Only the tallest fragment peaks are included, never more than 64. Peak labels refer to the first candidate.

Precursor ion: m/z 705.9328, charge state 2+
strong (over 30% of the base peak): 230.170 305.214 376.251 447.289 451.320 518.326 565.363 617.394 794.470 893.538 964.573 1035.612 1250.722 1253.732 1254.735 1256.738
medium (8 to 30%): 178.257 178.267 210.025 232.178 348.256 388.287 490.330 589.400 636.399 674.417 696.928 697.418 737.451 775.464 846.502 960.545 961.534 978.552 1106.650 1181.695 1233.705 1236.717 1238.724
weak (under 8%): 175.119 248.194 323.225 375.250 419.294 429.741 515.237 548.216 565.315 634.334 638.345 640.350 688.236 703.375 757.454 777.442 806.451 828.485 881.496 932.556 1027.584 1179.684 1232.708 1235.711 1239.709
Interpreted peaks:
tag ion: 305.214
a(1): 348.256
b(1): 376.251
a(2): 419.294
b(2): 447.289
y(1): 451.320
a(3): 490.330
b(3): 518.326
y(2): 565.363
a(4): 589.400
b(4): 617.394
y(3): 636.399
b(5): 674.417
p-H2O^2: 696.928
p-NH3^2: 697.418
y(4): 737.451
b(6)-H2O: 757.454
b(6): 775.464
y(5)-NH3: 777.442
y(5): 794.470
b(7)-H2O: 828.485
b(7): 846.502
y(6): 893.538
b(8): 960.545
y(7): 964.573
y(8): 1035.612
Match: (+304.21)-AAAVGTANK(+304.21), 0.99
Modifications: a TMTpro tag on the N-terminus and a TMTpro tag on K9 | Elemental formula: C49[13C]14H109N13[15N]4O18 | Theoretical neutral mass: 1409.8488 Da | Mass error: +1.6 ppm | Bonds covered: 8 of 8 | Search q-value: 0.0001 | Protein: Vinculin (Vcl, Q64727) | Position in protein: 647-655 | Order taken from the database: none

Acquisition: Species: Mus musculus. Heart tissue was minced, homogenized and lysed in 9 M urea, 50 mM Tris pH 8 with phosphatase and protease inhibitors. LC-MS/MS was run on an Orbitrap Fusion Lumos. Experimental condition: material: heart. The proteins were cleaved with trypsin. Run on Orbitrap Fusion Lumos, fragmented with HCD.